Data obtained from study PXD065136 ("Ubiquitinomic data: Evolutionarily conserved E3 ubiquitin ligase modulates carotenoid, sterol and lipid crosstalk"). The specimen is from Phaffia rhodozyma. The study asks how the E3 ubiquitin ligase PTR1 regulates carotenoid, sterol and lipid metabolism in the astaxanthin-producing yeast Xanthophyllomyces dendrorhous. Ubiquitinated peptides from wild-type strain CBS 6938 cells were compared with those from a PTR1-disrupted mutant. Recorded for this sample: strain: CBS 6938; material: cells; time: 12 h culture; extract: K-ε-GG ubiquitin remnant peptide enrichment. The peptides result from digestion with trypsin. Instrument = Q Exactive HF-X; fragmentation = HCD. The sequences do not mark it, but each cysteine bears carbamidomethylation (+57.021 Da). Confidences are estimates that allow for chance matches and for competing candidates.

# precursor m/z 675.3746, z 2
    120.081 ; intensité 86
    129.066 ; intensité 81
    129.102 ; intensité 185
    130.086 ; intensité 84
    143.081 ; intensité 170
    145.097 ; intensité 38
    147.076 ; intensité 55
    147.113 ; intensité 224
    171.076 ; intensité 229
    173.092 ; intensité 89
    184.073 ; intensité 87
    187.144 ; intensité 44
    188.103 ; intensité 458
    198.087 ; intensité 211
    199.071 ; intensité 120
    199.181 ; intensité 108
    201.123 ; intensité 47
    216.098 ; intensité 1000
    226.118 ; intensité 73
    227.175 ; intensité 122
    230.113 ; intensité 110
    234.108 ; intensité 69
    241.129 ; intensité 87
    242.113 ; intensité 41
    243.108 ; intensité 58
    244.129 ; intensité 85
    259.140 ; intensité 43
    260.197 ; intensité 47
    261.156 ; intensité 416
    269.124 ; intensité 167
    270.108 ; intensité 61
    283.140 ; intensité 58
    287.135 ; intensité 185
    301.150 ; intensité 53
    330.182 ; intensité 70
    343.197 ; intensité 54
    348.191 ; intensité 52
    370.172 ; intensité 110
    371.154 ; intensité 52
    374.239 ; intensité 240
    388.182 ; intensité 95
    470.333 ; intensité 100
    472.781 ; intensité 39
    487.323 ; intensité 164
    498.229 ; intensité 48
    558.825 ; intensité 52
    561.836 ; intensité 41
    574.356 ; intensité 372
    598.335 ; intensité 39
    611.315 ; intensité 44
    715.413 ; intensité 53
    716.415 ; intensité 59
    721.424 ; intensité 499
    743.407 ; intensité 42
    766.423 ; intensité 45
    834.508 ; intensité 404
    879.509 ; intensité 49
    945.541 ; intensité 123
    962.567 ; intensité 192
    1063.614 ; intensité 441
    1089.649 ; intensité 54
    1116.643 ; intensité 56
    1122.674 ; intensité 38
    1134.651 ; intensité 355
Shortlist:
1) NTATQLFSLLNK [firm]
Modifications: none; Elemental formula: C60H100N16O19; Calculated monoisotopic mass: 1348.7351 Da; Precursor error: -0.3 ppm; Backbone bonds with an ion: 10 of 11; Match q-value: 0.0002; Protein: 60S ribosomal protein L8 (A0A0F7SPL4); Protein's organism: Phaffia rhodozyma; Neutral mass: 1348.735 Da
Matched peaks: y1 147.113 | y2 261.156 | y3 374.239 | y4 487.323 | y5 574.356 | y6 721.424 | y7 834.508 | y8 962.567 | y9 1063.614 | y10 1134.651 | b2 216.098 | b3 287.135 | b4 388.182 | y1-18 129.102 | y1-17 130.086 | y2-17 244.129 | y8-17 945.541 | y8-18^2+ 472.781 | y10-18 1116.643 | y10-18^2+ 558.825 | b2-18 198.087 | b2-17 199.071 | b3-18 269.124 | b3-17 270.108 | b4-18 370.172 | b4-17 371.154 | b5-18 498.229 | b6-18 611.315 | a2 188.103 | a3 259.140 | int(TA-28) 145.097 | int(TA) 173.092 | int(LL-28) 199.181 | int(SL) 201.123 | int(LL) 227.175 | int(TQ) 230.113 | int(ATQ-18) 283.140 | int(ATQ) 301.150 | int(LFS-18) 330.182 | int(TQL) 343.197 | int(LFS) 348.191 | imm. F 120.081